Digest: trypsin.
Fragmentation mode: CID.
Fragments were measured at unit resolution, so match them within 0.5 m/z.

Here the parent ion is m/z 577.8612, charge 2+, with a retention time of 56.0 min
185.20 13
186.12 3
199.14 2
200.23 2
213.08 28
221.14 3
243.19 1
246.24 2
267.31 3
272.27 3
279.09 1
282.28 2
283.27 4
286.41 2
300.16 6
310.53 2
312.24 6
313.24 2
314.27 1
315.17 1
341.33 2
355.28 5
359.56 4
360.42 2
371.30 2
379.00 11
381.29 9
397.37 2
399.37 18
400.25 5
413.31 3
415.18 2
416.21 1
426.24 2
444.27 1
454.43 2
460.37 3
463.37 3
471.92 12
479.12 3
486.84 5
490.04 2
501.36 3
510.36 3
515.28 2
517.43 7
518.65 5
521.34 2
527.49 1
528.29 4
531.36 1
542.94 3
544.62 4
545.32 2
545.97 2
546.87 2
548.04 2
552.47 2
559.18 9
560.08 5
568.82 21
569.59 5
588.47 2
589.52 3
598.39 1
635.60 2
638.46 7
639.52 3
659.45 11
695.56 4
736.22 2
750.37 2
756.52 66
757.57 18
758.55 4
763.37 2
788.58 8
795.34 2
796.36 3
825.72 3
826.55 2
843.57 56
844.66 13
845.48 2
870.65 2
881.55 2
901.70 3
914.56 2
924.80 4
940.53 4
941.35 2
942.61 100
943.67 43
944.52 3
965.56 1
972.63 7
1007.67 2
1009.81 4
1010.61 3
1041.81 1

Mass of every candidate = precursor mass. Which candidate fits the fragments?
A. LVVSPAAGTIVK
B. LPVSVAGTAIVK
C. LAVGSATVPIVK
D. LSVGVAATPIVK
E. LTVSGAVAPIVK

Option A.

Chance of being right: 0.99
What each peak is: 246.24 = y2 | 460.37 = y4 | 517.43 = y5 | 588.47 = y6 | 659.45 = y7 | 756.52 = y8 | 379.00 = y8²⁺ | 843.57 = y9 | 942.61 = y10 | 471.92 = y10²⁺ | 213.08 = b2 | 312.24 = b3 | 399.37 = b4 | 638.46 = b7 | 695.56 = b8 | 341.33 = y3-H2O | 381.29 = b4-H2O | 185.20 = a2 | 568.82 = precursor-H2O²⁺ | 400.25 = b4 13C | 639.52 = b7 13C | 757.57 = y8 13C | 844.66 = y9 13C | 943.67 = y10 13C